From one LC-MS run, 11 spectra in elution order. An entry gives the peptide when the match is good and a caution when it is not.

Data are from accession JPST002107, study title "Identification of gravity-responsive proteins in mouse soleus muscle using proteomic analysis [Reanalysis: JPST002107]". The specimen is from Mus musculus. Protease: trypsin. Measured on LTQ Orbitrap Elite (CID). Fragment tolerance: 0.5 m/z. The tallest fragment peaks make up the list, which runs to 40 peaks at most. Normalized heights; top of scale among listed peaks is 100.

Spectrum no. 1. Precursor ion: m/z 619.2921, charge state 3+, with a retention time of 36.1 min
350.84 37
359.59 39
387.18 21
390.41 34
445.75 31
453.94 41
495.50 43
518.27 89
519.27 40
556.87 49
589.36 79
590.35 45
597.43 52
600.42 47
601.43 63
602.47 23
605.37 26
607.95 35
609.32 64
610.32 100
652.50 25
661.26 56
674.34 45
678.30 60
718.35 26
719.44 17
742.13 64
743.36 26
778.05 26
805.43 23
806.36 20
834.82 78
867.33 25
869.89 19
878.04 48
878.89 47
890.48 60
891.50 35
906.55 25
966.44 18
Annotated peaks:
m/z 390.41: y3
m/z 518.27: y4
m/z 605.37: y5
m/z 350.84: y10+++
m/z 597.43: b11++
m/z 519.27: y4 13C
Possible sequences:
1. AESEEMETSQAGSKDKK with an M+1 precursor | 0.40

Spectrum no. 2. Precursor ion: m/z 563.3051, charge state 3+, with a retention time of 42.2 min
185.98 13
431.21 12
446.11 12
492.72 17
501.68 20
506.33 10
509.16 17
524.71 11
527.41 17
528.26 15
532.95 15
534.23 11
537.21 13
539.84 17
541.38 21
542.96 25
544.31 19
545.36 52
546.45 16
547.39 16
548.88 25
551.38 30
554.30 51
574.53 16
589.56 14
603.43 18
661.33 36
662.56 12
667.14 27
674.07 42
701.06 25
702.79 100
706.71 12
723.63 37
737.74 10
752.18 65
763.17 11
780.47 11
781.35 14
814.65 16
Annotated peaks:
m/z 551.38: y4
m/z 781.35: y6
m/z 574.53: y10++
m/z 667.14: y11++
m/z 702.79: y12++
m/z 752.18: y13++
m/z 539.84: y14+++
m/z 185.98: b2
m/z 541.38: b5
Possible sequences:
1. ANVAK[Carbamidomethyl]PGLVDDFEKK | 0.25
2. [Carbamidomethyl]-ANVAKPGLVDDFEKK | 0.10
Positional isomers that this scan does not fully resolve.

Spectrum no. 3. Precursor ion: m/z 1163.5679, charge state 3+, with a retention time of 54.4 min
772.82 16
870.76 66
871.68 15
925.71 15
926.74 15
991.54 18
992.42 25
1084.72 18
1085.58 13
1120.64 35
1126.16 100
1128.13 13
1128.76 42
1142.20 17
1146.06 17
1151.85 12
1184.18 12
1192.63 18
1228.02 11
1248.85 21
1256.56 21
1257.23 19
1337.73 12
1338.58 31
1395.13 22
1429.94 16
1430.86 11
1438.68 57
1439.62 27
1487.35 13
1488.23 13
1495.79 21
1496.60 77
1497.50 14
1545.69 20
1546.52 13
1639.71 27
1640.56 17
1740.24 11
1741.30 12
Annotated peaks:
m/z 925.71: y9
m/z 772.82: y15++
m/z 870.76: y17++
m/z 1128.76: y22++
m/z 1192.63: y23++
m/z 1256.56: y24++
m/z 1338.58: y25++
m/z 1395.13: y26++
m/z 1438.68: y27++
m/z 1496.60: y28++
m/z 1545.69: y29++
m/z 1639.71: y31++
m/z 1126.16: y32+++
m/z 1487.35: y28-H2O++
m/z 1429.94: y14 or y27-H2O++
Possible sequences:
1. IPSTVDSNYQQSSVNQPVN[Deamidated]AMSSQAANARPTPK | 0.25
2. IPSTVDSNYQQSSVNQPVNAMSSQAAN[Deamidated]ARPTPK | 0.20
3. IPSTVDSNYQQ[Deamidated]SSVNQPVNAMSSQAANARPTPK | 0.15
4. IPSTVDSNYQQSSVNQPVNAMSSQ[Deamidated]AANARPTPK | 0.10
Positional isomers that this scan does not fully resolve.

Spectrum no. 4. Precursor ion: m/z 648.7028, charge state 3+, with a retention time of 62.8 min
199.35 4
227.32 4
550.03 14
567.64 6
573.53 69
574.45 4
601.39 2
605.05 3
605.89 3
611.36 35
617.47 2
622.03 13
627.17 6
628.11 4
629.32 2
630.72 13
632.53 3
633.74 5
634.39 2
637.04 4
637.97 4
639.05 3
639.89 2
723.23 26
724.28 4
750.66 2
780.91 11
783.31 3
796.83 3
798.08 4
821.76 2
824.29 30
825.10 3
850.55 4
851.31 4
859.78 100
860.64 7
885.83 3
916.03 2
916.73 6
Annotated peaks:
m/z 630.72: y10++
m/z 723.23: y11++
m/z 780.91: y12++
m/z 824.29: y13++
m/z 550.03: y13+++
m/z 859.78: y14++
m/z 611.36: y15+++
m/z 227.32: b2
m/z 622.03: b11++
m/z 573.53: y4 or y14+++
Possible sequences:
1. ILASDK[Carbamidomethyl]PYILAEELRR | 0.55
2. ILASDKPYILAEE[Carbamidomethyl]LRR | 0.05
3. ILASDKPYILAE[Carbamidomethyl]ELRR | 0.05
Positional isomers that this scan does not fully resolve.

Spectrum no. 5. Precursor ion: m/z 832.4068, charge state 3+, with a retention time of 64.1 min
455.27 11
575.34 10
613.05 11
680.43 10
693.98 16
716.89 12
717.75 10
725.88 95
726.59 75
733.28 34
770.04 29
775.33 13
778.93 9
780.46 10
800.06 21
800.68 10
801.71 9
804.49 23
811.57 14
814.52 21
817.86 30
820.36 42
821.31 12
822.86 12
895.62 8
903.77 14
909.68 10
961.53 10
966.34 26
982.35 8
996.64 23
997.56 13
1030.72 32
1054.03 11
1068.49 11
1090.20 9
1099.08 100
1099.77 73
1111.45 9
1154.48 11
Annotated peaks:
m/z 575.34: y5
m/z 775.33: y7
m/z 680.43: y12++
m/z 780.46: y14++
m/z 909.68: y16++
m/z 966.34: y17++
m/z 1030.72: y18++
m/z 1099.08: y19++
m/z 733.28: y19+++
m/z 804.49: b13++
m/z 1068.49: b18++
Possible sequences:
1. [Carbamidomethyl]-IQHELEEAEERADIAESQVNK | 0.30
2. [Carbamidomethyl]-LQHELEEAEERADIAESQVNK | 0.30
The I/L forms fit the peaks equally well.

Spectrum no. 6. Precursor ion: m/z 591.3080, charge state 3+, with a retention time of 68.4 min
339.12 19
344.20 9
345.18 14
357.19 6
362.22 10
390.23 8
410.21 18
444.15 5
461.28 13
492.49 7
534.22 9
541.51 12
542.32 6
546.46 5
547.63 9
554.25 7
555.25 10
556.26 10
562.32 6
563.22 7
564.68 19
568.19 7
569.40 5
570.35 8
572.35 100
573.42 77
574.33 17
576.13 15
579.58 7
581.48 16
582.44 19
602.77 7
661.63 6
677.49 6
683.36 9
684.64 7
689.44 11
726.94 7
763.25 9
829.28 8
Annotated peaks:
m/z 362.22: y3
m/z 461.28: y4
m/z 689.44: y6
m/z 556.26: y9++
m/z 344.20: y3-H2O
m/z 572.35: y5-H2O
m/z 345.18: y3-NH3 or y6++
Possible sequences:
1. [Carbamidomethyl]-NKTFLC[Carbamidomethyl]YVVEVQSK | 0.20
2. NK[Carbamidomethyl]TFLC[Carbamidomethyl]YVVEVQSK | 0.15
Positional isomers that this scan does not fully resolve.

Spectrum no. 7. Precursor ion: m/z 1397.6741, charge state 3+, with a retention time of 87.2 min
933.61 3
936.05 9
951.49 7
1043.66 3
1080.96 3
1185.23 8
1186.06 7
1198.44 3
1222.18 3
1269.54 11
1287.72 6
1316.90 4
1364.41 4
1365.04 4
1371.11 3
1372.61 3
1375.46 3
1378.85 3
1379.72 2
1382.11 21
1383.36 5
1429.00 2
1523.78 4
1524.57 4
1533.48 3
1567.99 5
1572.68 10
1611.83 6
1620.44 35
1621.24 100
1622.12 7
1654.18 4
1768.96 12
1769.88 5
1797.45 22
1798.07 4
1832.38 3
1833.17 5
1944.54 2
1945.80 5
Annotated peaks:
m/z 936.05: y16++
m/z 1185.23: y20++
m/z 1269.54: y22++
m/z 1382.11: y24++
m/z 1523.78: y26++
m/z 1572.68: y27++
m/z 1621.24: y28++
m/z 1080.96: y28+++
m/z 1768.96: y31++
m/z 1797.45: y32++
m/z 1833.17: y33++
m/z 1287.72: y35+++
m/z 1378.85: y38+++
m/z 951.49: b11
m/z 1944.54: b37++
m/z 1611.83: y28-H2O++
m/z 933.61: b11-H2O
Possible sequences:
1. GVSSPVAGPAQPPPWPQPAPWSQ[Deamidated]PAFYDSSEQIASRDER | 0.35
2. GVSSPVAGPAQPPPWPQ[Deamidated]PAPWSQPAFYDSSEQIASRDER | 0.20
3. GVSSPVAGPAQPPPWPQPAPWSQPAFYDSSEQ[Deamidated]IASRDER | 0.20
Positional isomers that this scan does not fully resolve.

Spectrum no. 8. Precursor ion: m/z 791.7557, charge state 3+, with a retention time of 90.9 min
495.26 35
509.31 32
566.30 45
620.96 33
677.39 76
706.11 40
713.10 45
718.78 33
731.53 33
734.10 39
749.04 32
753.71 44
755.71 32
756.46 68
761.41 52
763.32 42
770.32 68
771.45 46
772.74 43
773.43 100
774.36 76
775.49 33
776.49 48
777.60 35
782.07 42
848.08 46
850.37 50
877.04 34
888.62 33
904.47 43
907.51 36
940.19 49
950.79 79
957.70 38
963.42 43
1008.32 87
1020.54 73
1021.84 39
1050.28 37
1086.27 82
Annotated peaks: none
Possible sequences: unassigned

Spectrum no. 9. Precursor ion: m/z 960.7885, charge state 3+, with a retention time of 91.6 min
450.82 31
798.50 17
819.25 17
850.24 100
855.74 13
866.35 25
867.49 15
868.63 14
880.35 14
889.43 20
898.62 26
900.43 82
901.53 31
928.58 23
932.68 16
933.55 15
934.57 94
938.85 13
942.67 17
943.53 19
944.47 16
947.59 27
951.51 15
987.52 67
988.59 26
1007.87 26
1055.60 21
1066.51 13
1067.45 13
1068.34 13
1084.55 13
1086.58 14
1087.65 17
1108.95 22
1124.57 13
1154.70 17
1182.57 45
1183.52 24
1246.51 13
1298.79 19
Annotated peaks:
m/z 900.43: y8
m/z 450.82: y8++
m/z 987.52: y9
m/z 1086.58: y10
m/z 850.24: y16++
m/z 1007.87: y19++
m/z 1108.95: y21++
m/z 1182.57: b11
m/z 819.25: b15++
m/z 947.59: b18++
m/z 1298.79: y25-H3PO4++
m/z 1084.55: b11-H3PO4
m/z 898.62: b18-H3PO4++
m/z 1087.65: b22-H3PO4++
m/z 928.58: prec-H3PO4+++
m/z 901.53: y8 13C
m/z 988.59: y9 13C
m/z 1183.52: b11 13C
Possible sequences:
1. SVTS[Phospho]PISDFPAPPPYSAVSPPPEAFSR | 0.55
2. S[Phospho]VTSPISDFPAPPPYSAVSPPPEAFSR | 0.10
3. SVT[Phospho]SPISDFPAPPPYSAVSPPPEAFSR | 0.10
4. SVTSPIS[Phospho]DFPAPPPYSAVSPPPEAFSR | 0.05
Positional isomers that this scan does not fully resolve.
Organism: Mus musculus

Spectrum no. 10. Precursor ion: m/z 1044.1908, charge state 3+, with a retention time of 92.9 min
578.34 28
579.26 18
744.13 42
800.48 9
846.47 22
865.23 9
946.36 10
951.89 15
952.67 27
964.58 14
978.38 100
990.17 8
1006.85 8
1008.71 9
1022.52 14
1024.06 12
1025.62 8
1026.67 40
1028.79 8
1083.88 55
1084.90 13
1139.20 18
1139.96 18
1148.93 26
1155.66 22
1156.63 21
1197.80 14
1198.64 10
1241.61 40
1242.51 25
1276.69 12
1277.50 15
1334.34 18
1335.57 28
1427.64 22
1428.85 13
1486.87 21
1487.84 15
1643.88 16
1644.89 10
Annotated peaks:
m/z 846.47: y7
m/z 1155.66: y10
m/z 1486.87: y13
m/z 744.13: y13++
m/z 800.48: y14++
m/z 1083.88: y19++
m/z 1197.80: y21++
m/z 1241.61: y22++
m/z 1276.69: y23++
m/z 1334.34: y24++
m/z 1427.64: y25++
m/z 951.89: y25+++
m/z 578.34: b4
m/z 964.58: b8
m/z 1643.88: b14
m/z 1139.20: y20-H2O++
m/z 1487.84: y13 13C
m/z 1644.89: b14 13C
Possible sequences:
1. YLWDASVEPDPEKIPSFPPDLGFPERK with an M+1 precursor | 0.50
2. YLWDASVEPDPEKIPSFPPDLGFPER[Deamidated]K | 0.05
The 1 Da shift has two readings: isotope or deamidation.

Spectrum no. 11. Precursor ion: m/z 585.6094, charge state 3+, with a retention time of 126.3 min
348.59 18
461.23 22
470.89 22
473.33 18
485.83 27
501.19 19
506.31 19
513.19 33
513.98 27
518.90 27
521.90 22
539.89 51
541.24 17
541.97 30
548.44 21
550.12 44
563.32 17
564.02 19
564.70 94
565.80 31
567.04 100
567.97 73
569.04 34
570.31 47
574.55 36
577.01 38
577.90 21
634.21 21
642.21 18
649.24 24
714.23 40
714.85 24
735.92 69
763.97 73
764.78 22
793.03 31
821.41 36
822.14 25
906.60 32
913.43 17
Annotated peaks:
m/z 506.31: y4
m/z 550.12: y8++
m/z 714.23: y11++
m/z 763.97: y12++
m/z 821.41: y13++
Possible sequences:
1. IDVAEEEK[Carbamidomethyl]YDMEVK | 0.30
2. IDVAEEEKYDM[Carbamidomethyl]EVK | 0.10
3. IDVAEEE[Carbamidomethyl]KYDMEVK | 0.10
4. IDVAEEEKYD[Carbamidomethyl]MEVK | 0.05
Positional isomers that this scan does not fully resolve.